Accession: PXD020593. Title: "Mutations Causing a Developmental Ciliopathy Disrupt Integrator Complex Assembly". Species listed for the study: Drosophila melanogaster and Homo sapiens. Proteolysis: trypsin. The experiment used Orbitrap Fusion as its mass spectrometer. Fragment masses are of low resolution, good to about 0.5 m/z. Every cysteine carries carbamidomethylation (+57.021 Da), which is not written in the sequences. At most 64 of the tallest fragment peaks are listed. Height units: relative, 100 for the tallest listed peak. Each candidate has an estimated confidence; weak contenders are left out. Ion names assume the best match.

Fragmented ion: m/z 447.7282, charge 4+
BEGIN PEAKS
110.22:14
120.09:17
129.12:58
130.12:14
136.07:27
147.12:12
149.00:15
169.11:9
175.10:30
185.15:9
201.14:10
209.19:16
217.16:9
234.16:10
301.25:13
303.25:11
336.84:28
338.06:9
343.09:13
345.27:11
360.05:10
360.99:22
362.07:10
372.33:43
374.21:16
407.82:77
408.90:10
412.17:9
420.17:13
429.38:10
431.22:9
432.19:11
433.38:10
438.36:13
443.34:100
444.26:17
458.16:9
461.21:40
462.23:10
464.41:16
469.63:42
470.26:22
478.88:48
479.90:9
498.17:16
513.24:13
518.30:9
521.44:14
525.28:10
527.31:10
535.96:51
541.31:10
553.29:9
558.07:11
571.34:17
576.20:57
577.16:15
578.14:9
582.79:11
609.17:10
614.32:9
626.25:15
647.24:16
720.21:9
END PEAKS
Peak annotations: 175.10 [y1 +R] | 303.25 [y2 +Q] | 374.21 [y3 +A] | 461.21 [y4 +S] | 576.20 [y5 +D] | 647.24 [y6 +A] | 209.19 [b2 +HA] | 301.25 [b6^2+] | 336.84 [b7^2+ +A] | 372.33 [b8^2+ +A] | 407.82 [b9^2+ +A] | 478.88 [b11^2+ +AA] | 535.96 [b12^2+ +N] | 571.34 [b13^2+ +A] | 462.23 [y4 M+1] | 577.16 [y5 M+1]
Proposed sequence: HAALAHAAAAANAADSAQR, confident, 99%
Modifications: none
Elemental formula: C73H118N28O25
Monoisotopic mass: 1786.8823 Da
Bonds covered: 13 of 18
Precursor neutral mass: 1786.884 Da